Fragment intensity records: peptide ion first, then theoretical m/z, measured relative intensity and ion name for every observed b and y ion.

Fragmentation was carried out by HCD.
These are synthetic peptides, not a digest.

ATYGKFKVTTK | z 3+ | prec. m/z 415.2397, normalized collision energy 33
	147.113 <54> (y1)
	173.092 <38> (b2)
	175.108 <4> (y3^2+)
	224.642 <1> (y4^2+)
	248.160 <42> (y2)
	288.689 <1> (y5^2+)
	349.208 <51> (y3)
	362.224 <5> (y6^2+)
	426.271 <24> (y7^2+)
	448.277 <42> (y4)
	454.782 <100> (y8^2+)
	536.313 <86> (y9^2+)
	549.303 <2> (b10^2+)
	576.372 <32> (y5)
	586.837 <24> (y10^2+)
	668.340 <1> (b6)
	723.440 <80> (y6)
	851.535 <10> (y7)
	908.556 <34> (y8)
	1071.620 <1> (y9)

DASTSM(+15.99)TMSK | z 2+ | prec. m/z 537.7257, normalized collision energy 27
	147.113 <43> (y1)
	187.071 <58> (b2)
	234.145 <12> (y2)
	274.103 <17> (b3)
	444.694 <15> (y8^2+)
	613.268 <26> (y5)
	700.300 <76> (y6)
	801.348 <56> (y7)
	888.380 <100> (y8)

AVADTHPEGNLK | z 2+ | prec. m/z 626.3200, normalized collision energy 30
	147.113 <25> (y1)
	171.113 <40> (b2)
	242.150 <9> (b3)
	260.197 <7> (y2)
	357.177 <9> (b4)
	397.711 <7> (y7^2+)
	448.235 <24> (y8^2+)
	458.225 <12> (b5)
	505.749 <13> (y9^2+)
	541.267 <95> (y10^2+)
	590.801 <19> (y11^2+)
	595.283 <34> (b6)
	657.357 <100> (y6)
	794.416 <27> (y7)
	895.463 <18> (y8)
	992.443 <8> (b10)
	1010.490 <20> (y9)
	1081.527 <38> (y10)
	1105.527 <15> (b11)